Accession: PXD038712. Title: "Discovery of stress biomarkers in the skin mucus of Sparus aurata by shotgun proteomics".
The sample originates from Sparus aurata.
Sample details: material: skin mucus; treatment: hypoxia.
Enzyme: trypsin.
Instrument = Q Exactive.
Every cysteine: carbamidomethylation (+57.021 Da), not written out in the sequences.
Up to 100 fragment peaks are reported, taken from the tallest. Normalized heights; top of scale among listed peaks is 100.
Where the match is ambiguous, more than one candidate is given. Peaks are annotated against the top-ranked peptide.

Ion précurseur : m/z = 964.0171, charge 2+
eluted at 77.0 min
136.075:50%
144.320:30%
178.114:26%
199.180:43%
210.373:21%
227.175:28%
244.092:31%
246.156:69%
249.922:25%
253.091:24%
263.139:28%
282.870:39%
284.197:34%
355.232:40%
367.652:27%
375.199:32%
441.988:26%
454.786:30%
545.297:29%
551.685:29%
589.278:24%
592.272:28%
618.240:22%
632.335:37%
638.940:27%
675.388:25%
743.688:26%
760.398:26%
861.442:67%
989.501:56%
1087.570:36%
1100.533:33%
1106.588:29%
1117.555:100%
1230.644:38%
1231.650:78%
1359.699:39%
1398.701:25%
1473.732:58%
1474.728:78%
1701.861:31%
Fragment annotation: 199.18 -> a2 | 227.18 -> b2 | 244.09 -> int DQ | 246.16 -> y2 | 284.20 -> b3 | 355.23 -> b4 | 375.20 -> y3 | 545.30 -> y5 | 632.34 -> y6 | 760.40 -> y7 | 861.44 -> y8 | 989.50 -> y9 | 1100.53 -> y10-NH3 | 1117.56 -> y10 | 1230.64 -> y11 | 1473.73 -> y13 | 1474.73 -> y13 isotope
Top candidate: IIGAVDQIQQTQSGLEAR
Confidence: firm
Mods: none
Chemical formula: C81H139N25O29
Cleavages seen: 13 of 17
Measured neutral mass: 1926.020 Da
Residues whose order the peaks leave open: D6-Q7, G14-L15, A17-R18